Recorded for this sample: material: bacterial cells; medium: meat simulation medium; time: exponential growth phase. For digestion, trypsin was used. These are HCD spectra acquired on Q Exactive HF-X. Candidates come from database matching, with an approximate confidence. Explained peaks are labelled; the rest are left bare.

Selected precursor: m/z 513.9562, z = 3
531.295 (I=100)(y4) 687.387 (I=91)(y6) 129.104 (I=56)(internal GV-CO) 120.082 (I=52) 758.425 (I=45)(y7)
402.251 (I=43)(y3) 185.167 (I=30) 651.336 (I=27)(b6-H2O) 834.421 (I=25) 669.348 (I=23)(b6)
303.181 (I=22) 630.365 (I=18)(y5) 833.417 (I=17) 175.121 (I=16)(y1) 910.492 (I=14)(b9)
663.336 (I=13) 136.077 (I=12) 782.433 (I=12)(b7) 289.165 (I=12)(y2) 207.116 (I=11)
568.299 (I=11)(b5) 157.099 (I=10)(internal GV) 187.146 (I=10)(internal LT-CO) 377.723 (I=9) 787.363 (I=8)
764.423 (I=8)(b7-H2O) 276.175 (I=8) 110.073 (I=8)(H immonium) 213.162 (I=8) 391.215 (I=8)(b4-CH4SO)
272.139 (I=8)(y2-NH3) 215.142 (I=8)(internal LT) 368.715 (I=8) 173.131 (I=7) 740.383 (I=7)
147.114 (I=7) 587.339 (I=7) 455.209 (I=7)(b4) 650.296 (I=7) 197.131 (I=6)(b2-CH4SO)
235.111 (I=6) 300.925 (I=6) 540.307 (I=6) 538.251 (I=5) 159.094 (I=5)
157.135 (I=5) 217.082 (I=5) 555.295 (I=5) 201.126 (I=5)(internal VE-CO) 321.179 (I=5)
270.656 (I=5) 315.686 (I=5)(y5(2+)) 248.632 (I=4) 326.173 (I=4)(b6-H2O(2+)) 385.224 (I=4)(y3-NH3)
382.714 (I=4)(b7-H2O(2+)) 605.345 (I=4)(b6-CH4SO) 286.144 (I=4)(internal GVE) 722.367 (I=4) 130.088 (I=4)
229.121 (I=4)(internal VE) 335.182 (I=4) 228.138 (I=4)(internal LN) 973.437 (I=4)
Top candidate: LM(ox)HGLTLAGVELNR 99%
Mods: oxidation on M2; Elemental formula: C66H114N20O20S; Calculated monoisotopic mass: 1538.8239 Da; Mass error: +14.8 ppm; Bonds covered: 10 of 13; Order not shown by the fragments: L1-G4